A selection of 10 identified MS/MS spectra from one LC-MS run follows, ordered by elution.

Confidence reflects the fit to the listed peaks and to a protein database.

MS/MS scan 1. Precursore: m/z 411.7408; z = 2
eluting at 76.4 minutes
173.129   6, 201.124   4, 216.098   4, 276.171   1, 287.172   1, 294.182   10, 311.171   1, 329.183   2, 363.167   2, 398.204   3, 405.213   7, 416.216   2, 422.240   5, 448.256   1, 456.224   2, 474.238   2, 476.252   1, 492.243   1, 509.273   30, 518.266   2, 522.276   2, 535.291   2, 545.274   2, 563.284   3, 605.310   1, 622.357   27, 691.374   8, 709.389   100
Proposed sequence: ISLSQFK [99%]
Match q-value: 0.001
Source protein: Peroxiredoxin (BN1205_006520, A0A0F7V741)
Position in protein: 27-33
Observed mass: 821.467 Da
Assigned peaks: y2 294.182, y3 422.240, y4 509.273, y5 622.357, y6 709.389, b2 201.124, y2-18 276.171, y3-17 405.213, y4-17 492.243, y6-18 691.374, a2 173.129, internal SQ 216.098, internal LSQ-18 311.171, internal LSQ 329.183, internal SQF 363.167, internal SLSQ 416.216, internal LSQF 476.252

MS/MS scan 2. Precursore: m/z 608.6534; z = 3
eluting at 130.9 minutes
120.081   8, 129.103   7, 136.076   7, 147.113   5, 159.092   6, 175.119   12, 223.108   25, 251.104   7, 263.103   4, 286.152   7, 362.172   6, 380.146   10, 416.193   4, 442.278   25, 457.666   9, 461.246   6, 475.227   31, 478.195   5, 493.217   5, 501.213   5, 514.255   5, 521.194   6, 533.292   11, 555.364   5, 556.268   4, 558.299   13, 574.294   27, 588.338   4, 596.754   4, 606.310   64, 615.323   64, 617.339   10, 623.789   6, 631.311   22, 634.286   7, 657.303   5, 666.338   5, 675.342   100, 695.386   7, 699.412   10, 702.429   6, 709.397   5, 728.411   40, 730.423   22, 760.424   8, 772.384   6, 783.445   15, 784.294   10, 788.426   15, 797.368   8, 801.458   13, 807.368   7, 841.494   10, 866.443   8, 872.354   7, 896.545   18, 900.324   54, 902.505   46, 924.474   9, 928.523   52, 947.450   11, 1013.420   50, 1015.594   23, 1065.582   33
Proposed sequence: ETWQTLHSLIGPQSAR [99%]
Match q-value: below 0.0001
Observed mass: 1822.938 Da
Assigned peaks: y1 175.119, y4 461.246, y5 558.299, y6 615.323, y7 728.411, y8 841.494, y9 928.523, y10 1065.582, y10^2 533.292, y13-18^2 695.386, y14-18^2 788.426, internal TWQ 416.193, imm W 159.092

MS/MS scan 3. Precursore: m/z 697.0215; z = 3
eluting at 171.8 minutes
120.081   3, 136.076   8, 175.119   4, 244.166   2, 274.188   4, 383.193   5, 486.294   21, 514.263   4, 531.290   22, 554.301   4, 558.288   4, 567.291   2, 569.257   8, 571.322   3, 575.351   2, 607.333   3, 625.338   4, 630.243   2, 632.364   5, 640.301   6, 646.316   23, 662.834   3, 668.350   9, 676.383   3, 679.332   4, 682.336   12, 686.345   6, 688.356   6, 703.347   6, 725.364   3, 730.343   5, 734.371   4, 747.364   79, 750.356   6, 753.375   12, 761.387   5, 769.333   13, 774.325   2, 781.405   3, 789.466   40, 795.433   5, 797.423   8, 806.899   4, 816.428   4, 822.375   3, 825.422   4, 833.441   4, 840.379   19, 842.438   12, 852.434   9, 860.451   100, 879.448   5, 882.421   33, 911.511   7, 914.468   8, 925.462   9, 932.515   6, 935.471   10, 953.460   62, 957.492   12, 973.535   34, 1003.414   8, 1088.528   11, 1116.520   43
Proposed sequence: IPLGDGEAEAYILTDQEVR [99%]
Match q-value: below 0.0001
Source protein: La domain protein (BN1205_015960, B9Q5F3)
Position in protein: 275-293
Observed mass: 2088.043 Da
Assigned peaks: y1 175.119, y2 274.188, y4 531.290, y5 646.316, y6 747.364, y7 860.451, y8 973.535, b7 682.336, b8 753.375, b9 882.421, b10 953.460, b11 1116.520, y4-17 514.263, y6-17 730.343, y7-18 842.438, a10 925.462, a11 1088.528, internal PLGD 383.193, internal PLGDGE 569.257, imm Y 136.076

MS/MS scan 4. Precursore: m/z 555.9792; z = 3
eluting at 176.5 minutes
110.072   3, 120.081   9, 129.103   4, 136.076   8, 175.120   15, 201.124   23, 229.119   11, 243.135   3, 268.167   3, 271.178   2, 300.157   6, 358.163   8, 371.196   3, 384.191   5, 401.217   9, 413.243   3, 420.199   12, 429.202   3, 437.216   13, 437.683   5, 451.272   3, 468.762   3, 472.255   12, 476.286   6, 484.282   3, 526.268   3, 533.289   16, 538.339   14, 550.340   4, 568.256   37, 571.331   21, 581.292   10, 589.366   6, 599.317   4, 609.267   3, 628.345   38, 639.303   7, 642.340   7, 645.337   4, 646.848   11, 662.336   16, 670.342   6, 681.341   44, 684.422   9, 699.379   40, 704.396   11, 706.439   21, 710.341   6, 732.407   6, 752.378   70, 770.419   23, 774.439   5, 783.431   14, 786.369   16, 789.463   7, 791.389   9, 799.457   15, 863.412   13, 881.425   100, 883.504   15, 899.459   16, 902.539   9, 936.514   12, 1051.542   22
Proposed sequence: IDAILAGELAAGVAPER [99%]
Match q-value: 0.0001
Observed mass: 1664.916 Da
Assigned peaks: y1 175.120, y3 401.217, y4 472.255, y6 628.345, y7 699.379, y8 770.419, y9 883.504, b2 229.119, b3 300.157, b4 413.243, b8 783.431, y3-17 384.191, a2 201.124, internal VAP 268.167, internal LAGE 371.196
Probable second peptide in the scan: DLEALMFDR/2 at m/z 555.27, with b3 358.163, b4 429.202, y3 437.216, y4 568.256, y5 681.341, y6 752.378, y7 881.425

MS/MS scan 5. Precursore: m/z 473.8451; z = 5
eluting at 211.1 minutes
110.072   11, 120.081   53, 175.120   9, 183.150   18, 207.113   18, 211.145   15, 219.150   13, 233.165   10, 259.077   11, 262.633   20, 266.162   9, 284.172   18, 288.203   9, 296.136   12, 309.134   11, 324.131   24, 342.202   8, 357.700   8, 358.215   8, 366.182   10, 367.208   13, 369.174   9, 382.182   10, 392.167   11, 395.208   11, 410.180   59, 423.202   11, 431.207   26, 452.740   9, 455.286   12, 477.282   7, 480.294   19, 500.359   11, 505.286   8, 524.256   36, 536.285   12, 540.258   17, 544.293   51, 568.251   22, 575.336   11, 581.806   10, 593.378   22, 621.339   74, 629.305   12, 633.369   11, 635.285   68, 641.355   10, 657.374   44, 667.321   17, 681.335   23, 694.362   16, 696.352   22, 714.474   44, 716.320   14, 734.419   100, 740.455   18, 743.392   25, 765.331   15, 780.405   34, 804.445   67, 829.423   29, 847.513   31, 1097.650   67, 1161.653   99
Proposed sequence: TGHGGPQFVADHPFLFLIM[+15.9949]HK [90%]
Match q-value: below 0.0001
Source protein: Plasminogen activator inhibitor 2 (SERPINB2, P05120)
Position in protein: 381-401
Observed mass: 2364.189 Da
Assigned peaks: y2 284.172, y3 431.207, y4 544.293, y5 657.374, y6 804.445, y9 1161.653, b3 296.136, b5 410.180, b7 635.285, y2-18 266.162, y3-64 367.208, y4-64 480.294, y5-64 593.378, y9-64 1097.650, b5-18 392.167, b8-17 765.331, b14-17^2 716.320, a5 382.182, internal ADH 324.131, internal PFL 358.215, internal VADH 423.202, internal PFLF 505.286, imm H 110.072, imm F 120.081

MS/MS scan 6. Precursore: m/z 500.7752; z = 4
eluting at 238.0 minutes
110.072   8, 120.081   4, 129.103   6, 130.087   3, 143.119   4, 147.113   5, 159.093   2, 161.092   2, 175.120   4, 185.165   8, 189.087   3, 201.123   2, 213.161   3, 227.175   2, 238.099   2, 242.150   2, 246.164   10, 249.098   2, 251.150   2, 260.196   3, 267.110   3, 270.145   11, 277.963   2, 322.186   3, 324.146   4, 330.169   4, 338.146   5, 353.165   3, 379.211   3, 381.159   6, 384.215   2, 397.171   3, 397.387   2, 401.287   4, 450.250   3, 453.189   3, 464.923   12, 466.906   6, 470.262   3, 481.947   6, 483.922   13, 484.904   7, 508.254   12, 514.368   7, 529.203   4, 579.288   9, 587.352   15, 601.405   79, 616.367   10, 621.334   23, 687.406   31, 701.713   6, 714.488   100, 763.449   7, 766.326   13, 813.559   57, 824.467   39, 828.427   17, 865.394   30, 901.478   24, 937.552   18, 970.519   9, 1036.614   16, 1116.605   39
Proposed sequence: VAEHWQNVVLHALQEVK [90%]
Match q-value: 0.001
Observed mass: 1999.072 Da
Assigned peaks: y1 147.113, y5 616.367, y6 687.406, y7 824.467, y8 937.552, y9 1036.614, b7 865.394, y1-18 129.103, y1-17 130.087, a2 143.119, internal LHA 322.186, internal AEH 338.146, internal HALQ 450.250, internal EHW 453.189, internal LQEV 470.262, imm H 110.072, imm W 159.093

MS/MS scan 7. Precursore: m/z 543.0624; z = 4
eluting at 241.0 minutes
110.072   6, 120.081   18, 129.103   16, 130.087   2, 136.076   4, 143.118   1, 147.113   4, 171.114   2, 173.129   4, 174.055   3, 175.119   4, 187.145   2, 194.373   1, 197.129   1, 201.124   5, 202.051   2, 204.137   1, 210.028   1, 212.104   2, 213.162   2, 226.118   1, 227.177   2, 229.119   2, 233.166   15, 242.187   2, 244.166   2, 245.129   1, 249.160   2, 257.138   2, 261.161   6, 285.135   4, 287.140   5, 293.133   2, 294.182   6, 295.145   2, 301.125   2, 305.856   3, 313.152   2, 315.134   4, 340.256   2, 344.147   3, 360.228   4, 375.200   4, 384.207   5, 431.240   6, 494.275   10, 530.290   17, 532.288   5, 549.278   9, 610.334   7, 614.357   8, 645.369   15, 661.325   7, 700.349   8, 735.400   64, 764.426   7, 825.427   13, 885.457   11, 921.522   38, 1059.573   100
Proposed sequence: LFLKPTPNTVHYILTHFK [90%]
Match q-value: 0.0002
Source protein: Prostaglandin G/H synthase 2 (PTGS2, P35354)
Position in protein: 65-82
Observed mass: 2168.220 Da
Assigned peaks: y1 147.113, y2 294.182, y3 431.240, y4 532.288, y5 645.369, y7 921.522, y12^2 735.400, b2 261.161, y1-18 129.103, y1-17 130.087, a2 233.166, internal TPN 313.152, internal PNTVH 549.278, imm H 110.072, imm F 120.081, imm Y 136.076

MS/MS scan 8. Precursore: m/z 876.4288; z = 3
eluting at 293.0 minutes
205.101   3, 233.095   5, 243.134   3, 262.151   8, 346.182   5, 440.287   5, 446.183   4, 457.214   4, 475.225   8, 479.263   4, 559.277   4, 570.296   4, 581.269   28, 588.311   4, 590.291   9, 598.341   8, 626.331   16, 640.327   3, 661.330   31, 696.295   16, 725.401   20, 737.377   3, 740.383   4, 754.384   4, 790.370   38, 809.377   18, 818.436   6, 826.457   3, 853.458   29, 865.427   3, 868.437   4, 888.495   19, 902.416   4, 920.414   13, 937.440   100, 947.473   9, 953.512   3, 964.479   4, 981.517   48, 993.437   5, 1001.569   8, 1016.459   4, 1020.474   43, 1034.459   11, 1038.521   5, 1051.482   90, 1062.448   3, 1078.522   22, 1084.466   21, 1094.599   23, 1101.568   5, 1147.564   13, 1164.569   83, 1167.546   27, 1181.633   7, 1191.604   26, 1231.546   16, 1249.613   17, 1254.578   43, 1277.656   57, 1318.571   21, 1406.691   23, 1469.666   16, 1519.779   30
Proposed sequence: LLDHFVQQLSQSFM[+15.9949]FEANEATR [99%]
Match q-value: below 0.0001
Source protein: HEAT repeat-containing protein (BN1205_012790, B9PYG8)
Position in protein: 606-627
Observed mass: 2626.265 Da
Assigned peaks: y5 590.291, y6 661.330, y7 790.370, y8 937.440, y9 1084.466, y10 1231.546, y11 1318.571, b4 479.263, b5 626.331, b6 725.401, b7 853.458, b8 981.517, b9 1094.599, b10 1181.633, y8-17 920.414, y9-64 1020.474, y11-64 1254.578, y13-64 1469.666, b20-18^2 1167.546

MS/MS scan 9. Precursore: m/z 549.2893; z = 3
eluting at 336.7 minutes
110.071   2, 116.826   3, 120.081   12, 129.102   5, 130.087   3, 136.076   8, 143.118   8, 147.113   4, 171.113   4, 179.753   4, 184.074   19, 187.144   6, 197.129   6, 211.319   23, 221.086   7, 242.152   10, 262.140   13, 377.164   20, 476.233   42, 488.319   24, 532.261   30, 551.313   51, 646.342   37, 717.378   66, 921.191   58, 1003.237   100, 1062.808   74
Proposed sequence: GC[+57.0215]LSLLDAVAAVVDDK [90%]
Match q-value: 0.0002
Source protein: Leucine rich repeat protein (BN1205_097430, B6K924)
Position in protein: 255-270
Observed mass: 1644.846 Da
Assigned peaks: y1 147.113, y2 262.140, y3 377.164, y4 476.233, y6 646.342, y7 717.378, y1-18 129.102, y1-17 130.087, internal AVA 242.152

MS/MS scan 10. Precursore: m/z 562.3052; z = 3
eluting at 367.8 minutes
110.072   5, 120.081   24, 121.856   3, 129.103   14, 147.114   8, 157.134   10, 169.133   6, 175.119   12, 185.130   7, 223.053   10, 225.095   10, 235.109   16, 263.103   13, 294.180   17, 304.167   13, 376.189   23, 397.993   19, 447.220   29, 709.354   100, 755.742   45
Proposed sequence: ALDFIVGFLENATFK [90%]
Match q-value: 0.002
Source protein: Glycolipid transfer protein GLTP (BN1205_053620, B9PYZ6)
Position in protein: 128-142
Observed mass: 1683.894 Da
Assigned peaks: y1 147.114, y2 294.180, y6 709.354, b2 185.130, b4 447.220, y1-18 129.103, a2 157.134, internal DF-28 235.109, internal DF 263.103, internal VGF 304.167, internal LDF 376.189, imm F 120.081

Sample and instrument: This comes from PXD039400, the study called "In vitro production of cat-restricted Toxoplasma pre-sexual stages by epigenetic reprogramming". The study's record names Homo sapiens and Toxoplasma gondii RH. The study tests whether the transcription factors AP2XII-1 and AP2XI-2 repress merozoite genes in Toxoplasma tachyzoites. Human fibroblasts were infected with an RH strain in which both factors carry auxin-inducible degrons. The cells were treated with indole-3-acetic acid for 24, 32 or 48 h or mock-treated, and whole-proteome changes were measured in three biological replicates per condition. Sample details: strain: RH AP2XII-1 mAID / AP2XI-2 mAID; material: infected human foreskin fibroblast cells; genotype: AP2XII-1 and AP2XI-2 conditional double knockdown (auxin-inducible degron); treatment: indole-3-acetic acid (AP2 depletion); time: 48 h; medium: DMEM with 10% fetal bovine serum. Enzymatic digestion was performed using trypsin. Spectra were acquired on Q Exactive HF.